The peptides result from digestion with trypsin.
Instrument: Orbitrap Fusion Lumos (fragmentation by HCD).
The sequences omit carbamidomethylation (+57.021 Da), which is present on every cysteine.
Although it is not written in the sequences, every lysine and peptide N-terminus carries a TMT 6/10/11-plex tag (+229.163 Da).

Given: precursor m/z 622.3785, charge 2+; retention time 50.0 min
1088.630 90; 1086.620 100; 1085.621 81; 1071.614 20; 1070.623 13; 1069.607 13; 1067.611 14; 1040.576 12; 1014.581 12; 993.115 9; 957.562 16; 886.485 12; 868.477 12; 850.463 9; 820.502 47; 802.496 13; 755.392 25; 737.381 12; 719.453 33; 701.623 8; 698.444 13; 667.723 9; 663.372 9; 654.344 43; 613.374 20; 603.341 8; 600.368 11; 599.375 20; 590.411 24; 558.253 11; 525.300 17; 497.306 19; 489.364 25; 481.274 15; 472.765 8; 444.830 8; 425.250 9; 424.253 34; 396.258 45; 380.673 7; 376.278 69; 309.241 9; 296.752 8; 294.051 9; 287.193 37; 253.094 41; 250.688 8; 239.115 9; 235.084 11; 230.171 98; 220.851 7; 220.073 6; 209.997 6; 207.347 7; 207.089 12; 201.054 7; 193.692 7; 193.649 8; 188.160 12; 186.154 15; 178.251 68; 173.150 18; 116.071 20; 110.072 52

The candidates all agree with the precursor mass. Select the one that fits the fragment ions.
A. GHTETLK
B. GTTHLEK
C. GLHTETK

Option A. Matched b and y ions stand at 12 for A, 4 for B and 4 for C.

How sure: 0.99
Labelled peaks:
  376.278 y_1+
  489.364 y_2+
  590.411 y_3+
  719.453 y_4+
  820.502 y_5+
  957.562 y_6+
  287.193 b_1+
  424.253 b_2+
  525.300 b_3+
  654.344 b_4+
  755.392 b_5+
  868.477 b_6+
  802.496 y_5-H2O+
  737.381 b_5-H2O+
  850.463 b_6-H2O+
  396.258 a_2+
  497.306 a_3+
  613.374 parent-H2O++
  110.072 immonium H
  230.171 cleaved tag